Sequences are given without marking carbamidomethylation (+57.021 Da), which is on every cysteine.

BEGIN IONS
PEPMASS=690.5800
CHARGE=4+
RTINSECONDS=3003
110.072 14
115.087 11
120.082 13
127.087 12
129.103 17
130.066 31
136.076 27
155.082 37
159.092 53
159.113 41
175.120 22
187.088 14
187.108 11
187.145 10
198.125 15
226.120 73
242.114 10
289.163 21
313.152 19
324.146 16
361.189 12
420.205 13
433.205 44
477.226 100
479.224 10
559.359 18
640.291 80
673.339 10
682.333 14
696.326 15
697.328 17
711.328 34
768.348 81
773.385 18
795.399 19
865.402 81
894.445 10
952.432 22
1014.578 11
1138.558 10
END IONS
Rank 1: SVPQ[+0.9840]SGPTVRPQEDAWASPGAYGMGGR
Probability: 0.35
Alternatives: SVPQSGPTVRPQ[+0.9840]EDAWASPGAYGMGGR - 0.35; SVPQSGPTVRPQEDAWASPGAYGMGGR selected as M+1 - 0.15
Organism: Homo sapiens; Precursor neutral mass: 2758.291 Da
Peak annotations for the leading candidate: [(127.087, "int(GP-28)"), (136.076, "Y immonium"), (155.082, "int(GP)"), (159.092, "W immonium"), (159.113, "a2"), (175.120, "y1"), (187.108, "b2"), (198.125, "int(PQ-28)"), (226.120, "int(PQ)"), (242.114, "int(SGP)"), (289.163, "y3"), (313.152, "int(ASPG)"), (420.205, "y4"), (433.205, "y9^2"), (477.226, "y5"), (640.291, "y6"), (711.328, "y7"), (768.348, "y8"), (865.402, "y9"), (952.432, "y10")]

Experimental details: Sample species: Homo sapiens. Digested with trypsin. Fragmentation type: HCD.